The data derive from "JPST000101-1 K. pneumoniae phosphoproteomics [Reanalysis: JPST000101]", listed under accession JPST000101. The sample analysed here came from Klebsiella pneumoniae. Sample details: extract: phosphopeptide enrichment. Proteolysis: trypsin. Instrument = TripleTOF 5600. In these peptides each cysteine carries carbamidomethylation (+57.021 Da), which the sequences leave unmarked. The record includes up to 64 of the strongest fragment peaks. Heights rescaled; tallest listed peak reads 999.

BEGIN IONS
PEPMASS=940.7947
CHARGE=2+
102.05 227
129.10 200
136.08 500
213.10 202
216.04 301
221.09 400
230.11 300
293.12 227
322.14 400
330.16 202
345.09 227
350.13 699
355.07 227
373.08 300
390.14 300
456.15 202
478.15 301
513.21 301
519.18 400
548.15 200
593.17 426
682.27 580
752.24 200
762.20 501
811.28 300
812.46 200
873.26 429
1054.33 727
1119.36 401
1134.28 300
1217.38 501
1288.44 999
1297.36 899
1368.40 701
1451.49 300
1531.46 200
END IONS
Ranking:
1. YGEY[Phospho]AYY[Phospho]EYEY[Phospho]K | 0.35
2. YGEYAY[Phospho]Y[Phospho]EYEY[Phospho]K | 0.35
3. YGEYAY[Phospho]YEY[Phospho]EY[Phospho]K | 0.10
4. YGEY[Phospho]AYYEY[Phospho]EY[Phospho]K | 0.10
The peaks do not settle the modification site.
Neutral mass: 1879.575 Da
Interpreted peaks (first sequence): 390.14 y2 | 519.18 y3 | 811.28 y5 | 1054.33 y6 | 1217.38 y7 | 1288.44 y8 | 1531.46 y9 | 221.09 b2 | 350.13 b3 | 593.17 b4 | 129.10 y1-H2O | 322.14 a3 | 136.08 imm(Y)